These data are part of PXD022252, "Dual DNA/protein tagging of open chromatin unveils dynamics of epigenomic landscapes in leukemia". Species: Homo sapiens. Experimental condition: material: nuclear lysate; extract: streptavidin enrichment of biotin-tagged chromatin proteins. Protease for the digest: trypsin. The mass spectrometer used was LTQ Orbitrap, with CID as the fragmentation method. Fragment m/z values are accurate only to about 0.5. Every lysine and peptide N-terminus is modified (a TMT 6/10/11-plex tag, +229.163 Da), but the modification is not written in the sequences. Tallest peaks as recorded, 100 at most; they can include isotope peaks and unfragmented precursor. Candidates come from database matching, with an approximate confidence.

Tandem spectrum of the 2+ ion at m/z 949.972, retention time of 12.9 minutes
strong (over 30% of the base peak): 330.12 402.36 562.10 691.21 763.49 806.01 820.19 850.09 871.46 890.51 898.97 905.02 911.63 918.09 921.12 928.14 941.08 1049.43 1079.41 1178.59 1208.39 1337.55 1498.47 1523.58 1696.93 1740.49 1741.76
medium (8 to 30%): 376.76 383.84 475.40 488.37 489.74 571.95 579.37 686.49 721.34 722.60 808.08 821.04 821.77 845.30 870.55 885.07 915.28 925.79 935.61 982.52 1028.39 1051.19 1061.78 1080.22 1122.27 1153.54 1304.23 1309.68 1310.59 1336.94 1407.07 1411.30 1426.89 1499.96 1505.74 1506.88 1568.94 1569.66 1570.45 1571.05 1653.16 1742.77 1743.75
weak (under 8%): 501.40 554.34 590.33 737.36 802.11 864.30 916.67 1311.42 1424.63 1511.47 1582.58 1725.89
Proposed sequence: TASTMENDEESVK (confidence 99%)
Mods: only the fixed ones
Chemical formula: C72[13C]8H133N17[15N]2O31S
Protein match: Solute carrier family 25 member 36 (SLC25A36, Q96CQ1)
Location: 209-221
Neutral mass: 1897.929 Da
Order not fixed by the main ion series: T1-A2, S3-T4
Annotated peaks: 402.36 b2, 475.40 y2, 562.10 y3, 590.33 b4, 691.21 y4, 721.34 b5, 820.19 y5, 821.04 y5 iso1, 850.09 b6, 935.61 y6, 941.08 parent-H2O++, 1049.43 y7, 1079.41 b8, 1080.22 b8 iso1, 1178.59 y8, 1208.39 b9, 1309.68 y9, 1310.59 y9 iso1, 1337.55 b10, 1424.63 b11, 1523.58 b12